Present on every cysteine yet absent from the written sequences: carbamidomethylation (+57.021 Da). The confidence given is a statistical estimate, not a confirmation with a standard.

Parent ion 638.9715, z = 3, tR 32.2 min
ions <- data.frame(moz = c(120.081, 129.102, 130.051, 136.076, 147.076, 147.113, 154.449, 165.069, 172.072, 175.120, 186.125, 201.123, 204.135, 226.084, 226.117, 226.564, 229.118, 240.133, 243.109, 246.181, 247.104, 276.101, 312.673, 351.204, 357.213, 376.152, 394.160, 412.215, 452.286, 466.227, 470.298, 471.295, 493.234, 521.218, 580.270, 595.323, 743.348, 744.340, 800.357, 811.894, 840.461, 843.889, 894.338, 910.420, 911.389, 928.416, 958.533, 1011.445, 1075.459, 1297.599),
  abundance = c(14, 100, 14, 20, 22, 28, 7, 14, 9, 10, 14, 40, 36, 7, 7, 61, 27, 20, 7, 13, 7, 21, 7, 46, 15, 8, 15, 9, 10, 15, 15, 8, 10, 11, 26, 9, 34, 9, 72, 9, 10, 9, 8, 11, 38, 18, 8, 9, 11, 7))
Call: VEKLQNGAM[Oxidation]QGYNDFGK
How sure: 99%
Calculated monoisotopic mass: 1913.8942 Da; Bond coverage: 12 of 16; Protein match: Phospholipid-binding protein, PBP family (Ferpe_0486, H9UAT1); Residues the ladder does not order: V1-E2, Q5-A8
Marked peaks:
120.081,F immonium
129.102,y1-H2O
136.076,Y immonium
147.113,y1
172.072,internal NG
186.125,y2-H2O
201.123,a2
204.135,y2
229.118,b2
243.109,internal QN
276.101,internal M[Oxidation]Q
351.204,y3
357.213,b3
412.215,b8-NH3^2
452.286,b4-H2O
466.227,y4
470.298,b4
580.270,y5
743.348,y6
800.357,y7
811.894,y15-CH4SO^2
840.461,b8
843.889,y15^2
910.420,y8-H2O
911.389,y8-NH3
928.416,y8
1075.459,y9

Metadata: Origin (species): Fervidobacterium pennivorans DSM 9078. The sample: strain: DSM 9078; genome: CP003260. Proteolysis: trypsin. The instrument used was Orbitrap Exploris 480.